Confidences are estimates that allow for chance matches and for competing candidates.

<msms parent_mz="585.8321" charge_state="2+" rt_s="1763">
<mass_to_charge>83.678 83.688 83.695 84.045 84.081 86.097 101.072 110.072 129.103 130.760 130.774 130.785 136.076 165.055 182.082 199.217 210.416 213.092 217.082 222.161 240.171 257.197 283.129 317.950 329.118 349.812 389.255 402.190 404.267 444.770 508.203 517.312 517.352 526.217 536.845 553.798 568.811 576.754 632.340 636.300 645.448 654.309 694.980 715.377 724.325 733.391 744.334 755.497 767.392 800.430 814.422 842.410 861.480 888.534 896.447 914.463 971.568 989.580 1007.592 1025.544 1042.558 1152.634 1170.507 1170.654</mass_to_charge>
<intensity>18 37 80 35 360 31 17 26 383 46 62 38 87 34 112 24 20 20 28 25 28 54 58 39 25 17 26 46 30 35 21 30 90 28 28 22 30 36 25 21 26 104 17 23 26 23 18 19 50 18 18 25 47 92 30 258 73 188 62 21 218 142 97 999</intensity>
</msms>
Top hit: KKFLKQDTY
Match probability: 0.99
Lower-ranked matches: none close
Monoisotopic mass: 1169.6445 Da
Explained intensity: 66%
Bond coverage: 7 of 8
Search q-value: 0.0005
Taxon: Homo sapiens
Measured neutral mass: 1169.650 Da
Interpreted peaks:
  84.045 Imm-Q-NH3
  84.081 Imm-K-NH3
  86.097 Imm-L/I
  101.072 Imm-Q
  136.076 Imm-Y
  182.082 y1
  240.171 b2-NH3
  257.197 b2
  283.129 y2
  389.255 internal KFL
  404.267 b3
  444.770 b7(2+)
  508.203 y4-H2O
  517.312 internal FLKQ
  517.352 b4
  526.217 y4
  636.300 y5-H2O
  645.448 b5
  654.309 y5
  755.497 b6-H2O
  767.392 y6
  888.534 b7
  896.447 y7-H2O
  914.463 y7
  971.568 b8-H2O
  989.580 b8
  1025.544 y8-NH3
  1042.558 y8
  1170.654 prec

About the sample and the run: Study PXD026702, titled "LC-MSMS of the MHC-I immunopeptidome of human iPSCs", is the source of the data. Sample species: Homo sapiens. Enzyme: none (no digestion step). The instrument in this experiment was Q Exactive HF.